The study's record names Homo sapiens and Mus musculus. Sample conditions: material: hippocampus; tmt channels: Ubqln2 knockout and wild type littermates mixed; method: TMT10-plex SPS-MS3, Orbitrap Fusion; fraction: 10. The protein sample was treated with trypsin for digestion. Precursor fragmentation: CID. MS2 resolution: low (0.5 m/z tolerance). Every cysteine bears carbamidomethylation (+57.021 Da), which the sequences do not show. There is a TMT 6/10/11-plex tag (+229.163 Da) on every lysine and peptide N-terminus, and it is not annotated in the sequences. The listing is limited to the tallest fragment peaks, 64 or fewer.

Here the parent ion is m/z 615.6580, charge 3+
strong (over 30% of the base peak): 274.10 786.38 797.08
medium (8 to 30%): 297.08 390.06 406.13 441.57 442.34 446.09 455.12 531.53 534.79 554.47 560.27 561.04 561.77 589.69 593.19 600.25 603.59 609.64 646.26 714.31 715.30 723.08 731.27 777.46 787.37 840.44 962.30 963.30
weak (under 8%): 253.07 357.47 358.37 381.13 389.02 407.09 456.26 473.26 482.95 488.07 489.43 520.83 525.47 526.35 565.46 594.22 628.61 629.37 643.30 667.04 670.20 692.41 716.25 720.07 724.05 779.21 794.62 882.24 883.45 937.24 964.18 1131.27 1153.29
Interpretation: LLHVSECMGTVDVR
Probability: 99%
Chemical formula: C75[13C]4H134N21[15N]O24S2 | Theoretical neutral mass: 1843.9487 Da | Precursor mass error: +1.9 ppm | Cleavages seen: 8 of 13 | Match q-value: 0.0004 | Residues whose order the peaks leave open: L1-H3, G9-T10, V11-D12, V13-R14
Fragment matches: y2 = 274.10; b3++ = 297.08; b5++ = 390.06; b6++ = 455.12; y4 = 488.07; b7++ = 534.79; a3 = 565.46; b3 = 593.19; b3 13C = 594.22; b8++ = 600.25; p-H2O+++ = 609.64; y6 = 646.26; b4 = 692.41; y7 or b12-H2O++ = 777.46; b12++ = 786.38; y8 = 937.24; y10 = 1153.29